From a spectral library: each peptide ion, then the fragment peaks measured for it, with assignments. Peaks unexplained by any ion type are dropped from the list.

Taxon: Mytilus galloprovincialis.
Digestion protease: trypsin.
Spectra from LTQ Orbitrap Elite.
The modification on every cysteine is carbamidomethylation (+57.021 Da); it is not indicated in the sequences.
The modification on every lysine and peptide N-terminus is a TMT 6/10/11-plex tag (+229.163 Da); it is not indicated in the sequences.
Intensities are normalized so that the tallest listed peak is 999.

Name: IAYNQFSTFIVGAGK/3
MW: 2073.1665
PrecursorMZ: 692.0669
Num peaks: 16
120.081 999 imm F
136.077 196 imm Y
230.172 801 tag ion
315.262 154 a1
343.256 177 b1
376.278 333 y1
414.293 390 b2
433.299 226 y2
504.337 128 y3
561.359 506 y4
577.358 518 b3
660.428 360 y5
819.459 560 b5
966.523 139 b6
1053.557 113 b7
1136.600 157 b8-H2O
P(correct): 0.99

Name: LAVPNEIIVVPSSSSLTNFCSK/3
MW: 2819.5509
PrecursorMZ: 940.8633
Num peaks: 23
102.056 125 imm E
185.093 85 int PS
212.105 119 int PN
230.172 331 tag ion
341.148 216 int PNE
343.258 70 b1
376.280 68 y1
414.294 207 b2
463.312 92 y2
485.365 60 a3
513.362 971 b3
623.342 162 y3
724.461 285 b5
770.411 129 y4
825.503 90 a6
853.502 999 b6
884.453 100 y5
966.584 374 b7
985.500 133 y6
1079.663 229 b8
1185.624 101 y8
1429.673 95 y11-NH3
1543.766 172 y12
P(correct): 0.99

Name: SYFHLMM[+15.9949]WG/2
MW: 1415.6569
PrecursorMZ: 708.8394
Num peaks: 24
104.053 19 imm M
110.072 699 imm H
120.081 85 imm F
136.077 32 imm Y
159.093 108 imm W
217.139 35 int LM-CO
230.171 296 tag ion
245.134 22 int LM
262.120 40 y2
279.085 32 int MM[+15.9949]
289.210 22 a1
317.204 103 b1
345.159 20 y3-CH4SO
382.702 119 b4 2+
409.157 25 y3
452.274 95 a2
476.199 20 y4-CH4SO
480.269 396 b2
599.342 258 a3
627.338 999 b3
736.403 179 a4
764.397 248 b4
849.484 26 a5
877.481 34 b5
P(correct): 0.90
Next best: SYFHLM[+15.9949]MWG, probability 0.10